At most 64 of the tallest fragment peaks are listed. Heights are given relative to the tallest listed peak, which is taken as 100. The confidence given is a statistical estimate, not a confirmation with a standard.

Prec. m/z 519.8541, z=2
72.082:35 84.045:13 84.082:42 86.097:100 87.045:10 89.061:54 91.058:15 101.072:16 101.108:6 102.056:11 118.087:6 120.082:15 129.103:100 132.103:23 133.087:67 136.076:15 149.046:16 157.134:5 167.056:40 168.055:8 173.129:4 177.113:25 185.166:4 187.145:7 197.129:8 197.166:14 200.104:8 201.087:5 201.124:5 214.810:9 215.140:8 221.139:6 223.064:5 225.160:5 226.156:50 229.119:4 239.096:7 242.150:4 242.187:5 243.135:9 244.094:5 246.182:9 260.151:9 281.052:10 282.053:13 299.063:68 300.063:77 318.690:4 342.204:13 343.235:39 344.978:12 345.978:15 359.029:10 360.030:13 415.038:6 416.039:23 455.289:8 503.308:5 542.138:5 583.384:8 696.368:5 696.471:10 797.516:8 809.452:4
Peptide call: KIIDLLPKV
Estimated confidence: 99%
Theoretical neutral mass: 1037.6849 Da; Error: +8.4 ppm; Share of listed intensity explained: 23%; Bond coverage: 5 of 8; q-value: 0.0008; Protein: Inhibitor of nuclear factor kappa-B kinase subunit alpha (CHUK, O15111); Position in protein: 617-625
Fragment annotation: 118.09 is y1 | 246.18 is y2 | 343.24 is y3 | 797.52 is y7 | 242.19 is b2 | 583.38 is b5 | 696.47 is b6 | 225.16 is b2-NH3 | 101.11 is a1 | 72.08 is imm V | 84.08 is imm K-NH3 | 86.10 is imm L/I

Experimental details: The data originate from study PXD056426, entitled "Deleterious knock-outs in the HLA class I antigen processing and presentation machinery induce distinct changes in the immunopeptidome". Species: Homo sapiens. Conditions of this sample: strain: HAP1; material: cultured cells; extract: HLA class I immunopeptides (W6/32 immunoprecipitation). The peptides were analyzed without enzymatic digestion. Recorded with HCD fragmentation (instrument: Q Exactive HF).